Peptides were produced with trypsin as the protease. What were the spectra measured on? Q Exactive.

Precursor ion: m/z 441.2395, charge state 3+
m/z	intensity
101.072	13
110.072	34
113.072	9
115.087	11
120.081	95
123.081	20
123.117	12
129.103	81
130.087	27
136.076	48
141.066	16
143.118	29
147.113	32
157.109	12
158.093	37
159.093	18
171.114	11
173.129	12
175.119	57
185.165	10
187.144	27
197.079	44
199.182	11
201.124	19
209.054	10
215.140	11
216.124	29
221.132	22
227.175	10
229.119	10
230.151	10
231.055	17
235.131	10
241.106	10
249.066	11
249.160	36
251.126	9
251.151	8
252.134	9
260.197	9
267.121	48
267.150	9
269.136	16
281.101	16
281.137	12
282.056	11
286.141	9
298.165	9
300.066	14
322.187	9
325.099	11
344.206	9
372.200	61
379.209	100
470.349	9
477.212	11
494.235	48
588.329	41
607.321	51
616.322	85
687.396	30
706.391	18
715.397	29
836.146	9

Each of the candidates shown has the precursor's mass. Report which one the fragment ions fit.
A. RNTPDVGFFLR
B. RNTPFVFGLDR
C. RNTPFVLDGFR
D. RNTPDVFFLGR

Option C: RNTPFVLDGFR.

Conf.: 0.99
Fragment ions: 120.081 is immonium F; 157.109 is y1-H2O; 158.093 is y1-NH3; 175.119 is y1; 235.131 is b4++; 286.141 is LDG internal; 322.187 is y2; 344.206 is a3; 372.200 is b3; 379.209 is y3; 477.212 is y4-NH3; 494.235 is y4; 588.329 is a5; 607.321 is y5; 616.322 is b5; 687.396 is a6; 706.391 is y6; 715.397 is b6